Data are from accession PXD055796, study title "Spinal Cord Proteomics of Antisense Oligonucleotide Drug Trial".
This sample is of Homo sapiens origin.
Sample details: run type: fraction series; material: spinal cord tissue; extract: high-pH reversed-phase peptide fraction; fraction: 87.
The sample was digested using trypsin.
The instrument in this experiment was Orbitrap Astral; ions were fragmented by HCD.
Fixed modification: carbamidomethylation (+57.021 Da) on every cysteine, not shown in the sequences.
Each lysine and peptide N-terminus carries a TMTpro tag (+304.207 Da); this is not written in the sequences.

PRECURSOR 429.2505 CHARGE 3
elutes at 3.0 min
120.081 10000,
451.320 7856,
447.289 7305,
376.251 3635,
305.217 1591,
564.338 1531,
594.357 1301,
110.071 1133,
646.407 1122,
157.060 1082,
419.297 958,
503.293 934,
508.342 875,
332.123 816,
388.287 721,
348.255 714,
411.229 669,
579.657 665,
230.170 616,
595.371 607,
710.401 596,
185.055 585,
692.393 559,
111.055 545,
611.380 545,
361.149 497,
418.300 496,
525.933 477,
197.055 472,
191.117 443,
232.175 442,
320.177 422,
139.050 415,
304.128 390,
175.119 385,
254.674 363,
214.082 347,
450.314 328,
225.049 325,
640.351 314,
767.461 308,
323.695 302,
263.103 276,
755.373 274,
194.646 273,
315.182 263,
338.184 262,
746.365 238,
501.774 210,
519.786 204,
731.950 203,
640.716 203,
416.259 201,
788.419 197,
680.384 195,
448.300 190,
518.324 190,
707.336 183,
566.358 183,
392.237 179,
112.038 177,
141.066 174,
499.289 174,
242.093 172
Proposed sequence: AAFN[-17.0265]SGK - 0.90
Mods: ammonia loss on N4
Calculated monoisotopic mass: 1284.7323 Da
Bonds covered: 6 of 6
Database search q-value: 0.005
Source protein: Glyceraldehyde-3-phosphate dehydrogenase (GAPDH, P04406)
Protein positions: 21-27
Organism: Homo sapiens
Explained peaks:
451.32 y1
508.34 y2
254.67 y2++
595.37 y3
692.39 y4
376.25 b1
447.29 b2
594.36 b3
338.18 y4-NH3++
411.23 y5-H2O++
348.26 a1
419.30 a2
566.36 a3
157.06 int(N[-17.0265]S-CO)
185.06 int(N[-17.0265]S)
332.12 int(FN[-17.0265]S)
120.08 imm F
305.22 intact tag